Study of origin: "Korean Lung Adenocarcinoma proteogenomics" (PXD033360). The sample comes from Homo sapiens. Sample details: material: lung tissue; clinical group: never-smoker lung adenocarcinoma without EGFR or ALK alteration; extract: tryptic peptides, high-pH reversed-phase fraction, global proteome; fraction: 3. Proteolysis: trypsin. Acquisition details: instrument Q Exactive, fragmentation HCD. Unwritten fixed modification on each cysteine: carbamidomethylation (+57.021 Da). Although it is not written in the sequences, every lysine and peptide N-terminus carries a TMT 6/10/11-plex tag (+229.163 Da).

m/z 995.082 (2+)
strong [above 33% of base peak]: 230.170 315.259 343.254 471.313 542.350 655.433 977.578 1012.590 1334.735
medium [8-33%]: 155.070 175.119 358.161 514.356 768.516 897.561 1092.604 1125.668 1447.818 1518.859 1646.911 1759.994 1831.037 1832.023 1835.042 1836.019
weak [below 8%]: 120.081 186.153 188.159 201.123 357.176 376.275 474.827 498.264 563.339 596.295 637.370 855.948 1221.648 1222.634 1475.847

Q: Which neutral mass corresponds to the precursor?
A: Computed: 1988.149 Da. Method: (m/z − 1.00728) × 2.

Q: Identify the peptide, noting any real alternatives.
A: LQAILEDIQVTLFTR (confidence 99%)

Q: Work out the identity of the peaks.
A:
175.119	y1
637.370	y5
977.578	y8
1092.604	y9
1221.648	y10
1334.735	y11
1447.818	y12
1518.859	y13
1646.911	y14
343.254	b1
471.313	b2
542.350	b3
655.433	b4
768.516	b5
897.561	b6
1012.590	b7
1125.668	b8
315.259	a1
514.356	a3
201.123	internal VT
357.176	internal DIQ
358.161	internal LED
120.081	Imm-F
230.170	whole tag

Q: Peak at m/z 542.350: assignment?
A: The ion observed at m/z 542.350 is b3. It represents the first 3 residues (LQA), charge 1+.